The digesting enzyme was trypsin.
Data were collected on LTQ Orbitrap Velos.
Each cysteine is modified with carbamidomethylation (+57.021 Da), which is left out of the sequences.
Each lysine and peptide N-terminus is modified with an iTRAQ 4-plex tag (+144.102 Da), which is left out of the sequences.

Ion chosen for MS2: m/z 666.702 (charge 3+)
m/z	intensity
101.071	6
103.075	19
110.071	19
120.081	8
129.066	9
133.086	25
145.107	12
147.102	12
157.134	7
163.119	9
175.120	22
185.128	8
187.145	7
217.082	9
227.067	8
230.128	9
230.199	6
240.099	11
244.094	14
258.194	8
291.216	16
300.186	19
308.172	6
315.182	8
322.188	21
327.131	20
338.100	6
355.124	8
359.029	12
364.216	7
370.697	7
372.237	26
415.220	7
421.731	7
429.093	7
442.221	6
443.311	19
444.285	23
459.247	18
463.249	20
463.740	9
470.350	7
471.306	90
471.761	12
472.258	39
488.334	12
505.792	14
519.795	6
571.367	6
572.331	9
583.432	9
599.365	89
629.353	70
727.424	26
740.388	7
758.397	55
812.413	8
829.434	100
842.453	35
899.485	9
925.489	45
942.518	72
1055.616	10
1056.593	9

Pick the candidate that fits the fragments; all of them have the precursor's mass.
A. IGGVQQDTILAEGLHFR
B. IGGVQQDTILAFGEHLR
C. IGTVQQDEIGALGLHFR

Choose A, IGGVQQDTILAEGLHFR. Matching b and y ions: 19 for A, 14 for B and 9 for C.

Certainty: confident
Fragment ions:
ion	m/z
y1	175.12
y2	322.19
y3	459.25
y3^2+	230.13
y4	572.33
y5	629.35
y5^2+	315.18
y6	758.40
y7	829.43
y7^2+	415.22
y8	942.52
y8^2+	471.76
b1	258.19
b3	372.24
b4	471.31
b5	599.37
b6	727.42
b7	842.45
b9	1056.59
y3-NH3	442.22
y6-H2O	740.39
y6-H2O^2+	370.70
y7-NH3	812.41
y8-NH3^2+	463.25
y9-NH3^2+	519.80
b8-H2O	925.49
a1	230.20
a4	443.31
a5	571.37
int LA-CO	157.13
int LA	185.13
int DT	217.08
int QD	244.09
int GLH	308.17
imm(Q)	101.07
imm(H)	110.07
imm(F)	120.08